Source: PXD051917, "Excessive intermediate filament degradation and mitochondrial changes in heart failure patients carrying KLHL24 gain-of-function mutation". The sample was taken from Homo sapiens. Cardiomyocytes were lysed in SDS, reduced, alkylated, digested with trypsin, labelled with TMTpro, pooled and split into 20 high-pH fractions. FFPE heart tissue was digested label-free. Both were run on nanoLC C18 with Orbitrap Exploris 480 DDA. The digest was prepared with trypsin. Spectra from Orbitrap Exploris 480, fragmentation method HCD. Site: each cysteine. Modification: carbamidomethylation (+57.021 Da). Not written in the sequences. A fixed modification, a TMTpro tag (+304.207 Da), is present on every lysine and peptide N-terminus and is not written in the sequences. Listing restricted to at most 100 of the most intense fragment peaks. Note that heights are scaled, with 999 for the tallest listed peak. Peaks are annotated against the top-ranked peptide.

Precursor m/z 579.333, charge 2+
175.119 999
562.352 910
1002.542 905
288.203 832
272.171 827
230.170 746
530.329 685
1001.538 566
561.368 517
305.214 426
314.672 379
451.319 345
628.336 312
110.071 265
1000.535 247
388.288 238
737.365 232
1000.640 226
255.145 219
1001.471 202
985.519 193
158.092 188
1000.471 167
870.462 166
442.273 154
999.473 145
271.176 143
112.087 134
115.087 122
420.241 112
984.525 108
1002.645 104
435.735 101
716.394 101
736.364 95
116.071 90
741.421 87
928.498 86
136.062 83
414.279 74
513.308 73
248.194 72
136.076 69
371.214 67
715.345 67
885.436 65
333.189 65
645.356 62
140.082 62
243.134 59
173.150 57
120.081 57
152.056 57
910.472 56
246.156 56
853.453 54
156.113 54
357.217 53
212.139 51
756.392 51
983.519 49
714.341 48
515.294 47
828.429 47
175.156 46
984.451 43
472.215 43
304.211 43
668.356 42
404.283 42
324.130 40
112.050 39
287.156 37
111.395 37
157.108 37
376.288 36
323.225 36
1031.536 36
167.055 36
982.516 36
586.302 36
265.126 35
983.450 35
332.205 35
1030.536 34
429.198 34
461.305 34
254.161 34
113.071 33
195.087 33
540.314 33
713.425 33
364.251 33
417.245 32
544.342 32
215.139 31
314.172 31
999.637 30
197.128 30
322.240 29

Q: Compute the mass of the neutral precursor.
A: By the relation M = (m/z − 1.00728) × 2, M is 1156.651 Da.

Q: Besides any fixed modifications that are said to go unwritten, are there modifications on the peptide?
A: Modifications to report: none.

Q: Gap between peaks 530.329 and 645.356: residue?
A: For a gap of 115.027, the match is aspartate (D), with residue mass 115.027.

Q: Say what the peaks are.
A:
- y1, 175.119
- y2, 288.203
- y3, 417.245
- y4, 530.329
- y5, 645.356
- y6, 716.394
- b1, 442.273
- b2, 513.308
- b3, 628.336
- b4, 741.421
- b4^2, 371.214
- b5, 870.462
- b5^2, 435.735
- y1-H2O, 157.108
- y1-NH3, 158.092
- y2-NH3, 271.176
- y5-NH3^2, 314.672
- a1, 414.279
- a4, 713.425
- int. ADLE, 429.198
- imm H, 110.071
- imm R-NH3, 112.087
- whole tag, 305.214

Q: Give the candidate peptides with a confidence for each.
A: HADLEIR - high, 99%

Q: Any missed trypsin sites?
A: There are none.

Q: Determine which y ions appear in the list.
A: y1, y2, y3, y4, y5 and y6.

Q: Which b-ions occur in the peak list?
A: b1, b2, b3, b4 and b5.